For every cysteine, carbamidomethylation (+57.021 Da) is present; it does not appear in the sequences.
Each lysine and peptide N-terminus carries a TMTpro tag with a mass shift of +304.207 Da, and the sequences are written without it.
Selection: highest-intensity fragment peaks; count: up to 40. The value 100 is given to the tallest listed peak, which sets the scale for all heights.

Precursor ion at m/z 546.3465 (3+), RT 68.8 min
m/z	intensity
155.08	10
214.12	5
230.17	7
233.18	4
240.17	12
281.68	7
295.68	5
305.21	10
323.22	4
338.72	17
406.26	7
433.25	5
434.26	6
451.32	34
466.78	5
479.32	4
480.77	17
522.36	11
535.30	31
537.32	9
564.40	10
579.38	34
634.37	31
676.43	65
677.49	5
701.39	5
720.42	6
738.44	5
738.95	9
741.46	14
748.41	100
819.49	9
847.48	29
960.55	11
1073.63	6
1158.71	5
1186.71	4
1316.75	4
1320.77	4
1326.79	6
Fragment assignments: 295.68 is b2(2+) | 305.21 is tag ion | 451.32 is y1 | 480.77 is b5(2+) | 537.32 is b6(2+) | 564.40 is y2 | 677.49 is y3 | 960.55 is b5 | 1073.63 is b6 | 1158.71 is y7-H2O | 1186.71 is b7
Best match: REIQELLK
Confidence: likely, 80%
Could also be: RPTATELLK - long shot, 10%
More than one sequence is compatible with the scan.
Neutral mass: 1636.018 Da

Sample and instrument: The sample comes from Homo sapiens. The proteins underwent trypsin digestion. These are HCD spectra acquired on Orbitrap Exploris 480.